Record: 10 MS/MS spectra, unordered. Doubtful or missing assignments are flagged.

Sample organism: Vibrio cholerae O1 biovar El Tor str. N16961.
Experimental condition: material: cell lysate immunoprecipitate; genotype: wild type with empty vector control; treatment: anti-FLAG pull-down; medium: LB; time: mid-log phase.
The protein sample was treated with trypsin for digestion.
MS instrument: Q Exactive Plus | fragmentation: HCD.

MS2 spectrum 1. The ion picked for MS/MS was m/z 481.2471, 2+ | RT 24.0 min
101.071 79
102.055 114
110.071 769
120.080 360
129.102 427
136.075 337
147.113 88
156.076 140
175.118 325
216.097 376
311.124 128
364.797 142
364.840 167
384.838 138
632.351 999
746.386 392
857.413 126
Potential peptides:
1. QSNVLNMR, probability 0.85
2. anything else, probability 0.15
Formula: C38H68N14O13S
Monoisotopic mass: 960.4811 Da
Mass error: -1.5 ppm
Explained intensity: 43%
Cleavages seen: 3 of 7
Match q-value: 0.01
Source protein: Iron(III) ABC transporter, ATP-binding protein (VC_A0230, Q9KMT9)
Fragment assignments:
632.35: y5
746.39: y6
216.10: b2
175.12: y1
101.07: a1

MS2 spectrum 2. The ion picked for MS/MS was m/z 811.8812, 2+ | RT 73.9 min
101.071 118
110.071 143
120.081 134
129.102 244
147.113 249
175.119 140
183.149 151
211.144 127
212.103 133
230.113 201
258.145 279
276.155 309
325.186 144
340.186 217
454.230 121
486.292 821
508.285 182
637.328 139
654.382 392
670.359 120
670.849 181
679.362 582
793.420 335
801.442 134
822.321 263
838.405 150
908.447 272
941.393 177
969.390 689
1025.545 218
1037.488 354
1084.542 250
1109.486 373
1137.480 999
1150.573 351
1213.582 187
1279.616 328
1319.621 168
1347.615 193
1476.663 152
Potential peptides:
1. GSQHEFVYEVNTGR, probability 0.90
Formula: C70H103N21O24
Monoisotopic mass: 1621.7485 Da
Mass error: -0.4 ppm
Explained intensity: 10%
Cleavages seen: 4 of 13
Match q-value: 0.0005
Source protein: MSHA pilin protein MshB (VC_0408, Q9KUV4)
Fragment assignments:
1084.54: y9
1213.58: y10
838.41: y7
110.07: immonium H
175.12: y1
120.08: immonium F
101.07: immonium Q

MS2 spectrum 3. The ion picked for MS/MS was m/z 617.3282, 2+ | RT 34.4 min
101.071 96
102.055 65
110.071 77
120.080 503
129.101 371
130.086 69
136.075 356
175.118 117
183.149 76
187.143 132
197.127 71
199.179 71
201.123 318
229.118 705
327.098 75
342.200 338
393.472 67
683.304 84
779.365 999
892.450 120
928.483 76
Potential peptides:
1. DLLIPYSEQR, probability 0.90
Formula: C55H88N14O18
Monoisotopic mass: 1232.6401 Da
Mass error: +1.4 ppm
Explained intensity: 65%
Cleavages seen: 4 of 9
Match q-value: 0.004
Source protein: S1 motif domain-containing protein (VC_1503, Q9KRY0)
Fragment assignments:
779.37: y6
229.12: b2
136.08: immonium Y
342.20: b3
201.12: a2
892.45: y7
175.12: y1
101.07: immonium Q
102.06: immonium E

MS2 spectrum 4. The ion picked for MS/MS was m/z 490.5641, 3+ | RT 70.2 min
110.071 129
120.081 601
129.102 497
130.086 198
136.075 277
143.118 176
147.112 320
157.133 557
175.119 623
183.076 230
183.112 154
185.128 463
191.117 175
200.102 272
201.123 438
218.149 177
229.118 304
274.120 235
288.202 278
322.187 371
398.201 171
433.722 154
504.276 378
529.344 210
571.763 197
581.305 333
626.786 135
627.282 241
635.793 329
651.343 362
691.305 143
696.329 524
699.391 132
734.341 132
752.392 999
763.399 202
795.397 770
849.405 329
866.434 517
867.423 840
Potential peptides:
1. AQQYGEDRAEFR, probability 0.90
Formula: C62H92N20O22
Monoisotopic mass: 1468.6695 Da
Mass error: +0.7 ppm
Explained intensity: 25%
Cleavages seen: 4 of 11
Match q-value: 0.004
Source protein: Periplasmic protein (VC_A0167, Q9KMZ9)
Fragment assignments:
175.12: y1
120.08: immonium F
322.19: y2
635.79: y10^2
136.08: immonium Y
200.10: b2
627.28: y10-NH3^2
183.08: b2-NH3
571.76: y9^2
691.31: y11-NH3^2
626.79: y10-H2O^2

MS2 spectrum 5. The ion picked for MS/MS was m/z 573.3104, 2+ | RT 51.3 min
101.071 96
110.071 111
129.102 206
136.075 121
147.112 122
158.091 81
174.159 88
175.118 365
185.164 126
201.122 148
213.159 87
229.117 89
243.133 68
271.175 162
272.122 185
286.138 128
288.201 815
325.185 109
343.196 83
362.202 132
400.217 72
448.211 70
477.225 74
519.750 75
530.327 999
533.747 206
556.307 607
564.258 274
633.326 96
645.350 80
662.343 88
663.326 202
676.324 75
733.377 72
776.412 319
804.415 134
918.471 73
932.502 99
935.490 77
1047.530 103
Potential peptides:
1. DLIAAAQTGTGK, probability 0.90
Formula: C48H84N14O18
Monoisotopic mass: 1144.6088 Da
Mass error: -2.2 ppm
Explained intensity: 15%
Cleavages seen: 6 of 11
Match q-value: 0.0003
Source protein: ATP-dependent RNA helicase RhlE (VC_1407, Q9KS53)
Fragment assignments:
129.10: y1-H2O
201.12: a2
804.42: y9
362.20: y4
147.11: y1
101.07: immonium Q
229.12: b2
662.34: y7
733.38: y8

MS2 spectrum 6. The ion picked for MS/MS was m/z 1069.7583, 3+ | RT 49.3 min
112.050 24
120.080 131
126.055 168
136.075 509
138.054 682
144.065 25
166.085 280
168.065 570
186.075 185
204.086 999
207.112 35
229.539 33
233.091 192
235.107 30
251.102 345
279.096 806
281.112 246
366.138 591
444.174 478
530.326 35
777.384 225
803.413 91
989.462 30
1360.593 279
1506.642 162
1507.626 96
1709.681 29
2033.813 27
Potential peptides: no peptide assigned

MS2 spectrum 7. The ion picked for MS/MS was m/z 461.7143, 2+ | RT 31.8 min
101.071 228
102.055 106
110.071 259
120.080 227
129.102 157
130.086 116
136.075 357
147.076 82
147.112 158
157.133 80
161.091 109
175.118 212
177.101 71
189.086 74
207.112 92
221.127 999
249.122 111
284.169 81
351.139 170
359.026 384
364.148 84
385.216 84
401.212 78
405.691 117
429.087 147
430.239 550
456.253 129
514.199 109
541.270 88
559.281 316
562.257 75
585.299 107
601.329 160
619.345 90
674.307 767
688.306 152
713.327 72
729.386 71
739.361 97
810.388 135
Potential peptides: unassigned

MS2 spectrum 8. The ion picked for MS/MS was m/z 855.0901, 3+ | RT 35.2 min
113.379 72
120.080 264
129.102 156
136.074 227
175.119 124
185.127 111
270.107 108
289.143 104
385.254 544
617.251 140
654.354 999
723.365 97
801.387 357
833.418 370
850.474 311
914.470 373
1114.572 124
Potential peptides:
1. ATPHINAQPGDFAETVLM(ox)PGDPLR, probability 0.90
Formula: C112H175N31O36S
Monoisotopic mass: 2562.2537 Da
Mass error: -2.0 ppm
Explained intensity: 80%
Cleavages seen: 6 of 23
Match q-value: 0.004
Source protein: Purine nucleoside phosphorylase DeoD-type 2 (deoD2, Q9KNB2)
Fragment assignments:
654.35: y6
385.25: y3
914.47: y8
833.42: b8
801.39: y7
850.47: y8-CH4SO
120.08: immonium F
617.25: int(PGDFAE)
175.12: y1
270.11: int(PGD)

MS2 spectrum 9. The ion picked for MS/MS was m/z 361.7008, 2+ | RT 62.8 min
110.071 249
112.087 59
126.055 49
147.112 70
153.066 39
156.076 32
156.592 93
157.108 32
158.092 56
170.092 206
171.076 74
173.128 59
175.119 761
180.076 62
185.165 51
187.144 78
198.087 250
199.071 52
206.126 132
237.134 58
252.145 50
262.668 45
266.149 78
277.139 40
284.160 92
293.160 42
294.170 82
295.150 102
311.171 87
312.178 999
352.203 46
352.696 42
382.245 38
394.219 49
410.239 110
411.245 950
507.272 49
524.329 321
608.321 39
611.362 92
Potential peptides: unassigned

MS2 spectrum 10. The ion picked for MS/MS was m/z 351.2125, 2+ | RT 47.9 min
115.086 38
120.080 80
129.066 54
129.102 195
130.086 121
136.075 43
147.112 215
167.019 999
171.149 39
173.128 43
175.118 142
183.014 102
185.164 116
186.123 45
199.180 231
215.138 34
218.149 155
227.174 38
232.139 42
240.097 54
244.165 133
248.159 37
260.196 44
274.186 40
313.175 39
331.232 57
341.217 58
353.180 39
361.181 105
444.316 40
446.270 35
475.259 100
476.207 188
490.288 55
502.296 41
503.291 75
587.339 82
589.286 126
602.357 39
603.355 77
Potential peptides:
1. DAAIALK, probability 0.50
2. AADILAK, probability 0.30
3. anything else, probability 0.20
More than one sequence is compatible with the scan.
Fragment assignments, taking the likeliest candidate:
147.11: y1
129.10: y1-H2O
130.09: y1-NH3
331.23: y3
240.10: b3-H2O
260.20: y2
444.32: y4
353.18: b4-H2O